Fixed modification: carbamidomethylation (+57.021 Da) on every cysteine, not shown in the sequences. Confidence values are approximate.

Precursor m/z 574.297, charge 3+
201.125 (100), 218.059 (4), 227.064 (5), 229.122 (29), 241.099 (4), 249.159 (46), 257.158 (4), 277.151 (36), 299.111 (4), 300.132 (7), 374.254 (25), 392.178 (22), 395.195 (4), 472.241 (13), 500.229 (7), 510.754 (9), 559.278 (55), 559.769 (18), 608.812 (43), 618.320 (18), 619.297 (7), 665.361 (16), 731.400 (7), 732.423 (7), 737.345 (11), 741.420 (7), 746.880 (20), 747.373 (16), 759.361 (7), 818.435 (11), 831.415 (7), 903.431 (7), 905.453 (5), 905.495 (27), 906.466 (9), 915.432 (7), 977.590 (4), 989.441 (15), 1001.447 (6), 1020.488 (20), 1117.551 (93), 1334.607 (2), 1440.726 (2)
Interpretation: DIYLVPDSSLEDARK
How sure: high
Modified residues: none | Backbone bonds with an ion: 10 of 14 | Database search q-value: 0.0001 | Taxon: Oncorhynchus mykiss | Neutral mass: 1719.869 Da | Residues the ladder does not order: D1-I2, E11-D12, A13-K15
Identified fragments: 374.254 = y3, 618.320 = y5, 731.400 = y6, 818.435 = y7, 905.453 = y8, 1020.488 = y9, 510.754 = y9 2+, 1117.551 = y10, 559.278 = y10 2+, 608.812 = y11 2+, 665.361 = y12 2+, 746.880 = y13 2+, 229.122 = b2, 392.178 = b3, 903.431 = b8, 201.125 = a2

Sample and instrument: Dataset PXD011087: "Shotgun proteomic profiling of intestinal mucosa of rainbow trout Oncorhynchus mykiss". Species sampled: Oncorhynchus mykiss. The sample: material: posterior intestinal mucosa; treatment: Yersinia ruckeri biotype 1 (CSF007-82) bath exposure; time: 3 days post exposure; extract: FASP tryptic digest. The proteins had been digested by trypsin. Instrument: TripleTOF 5600.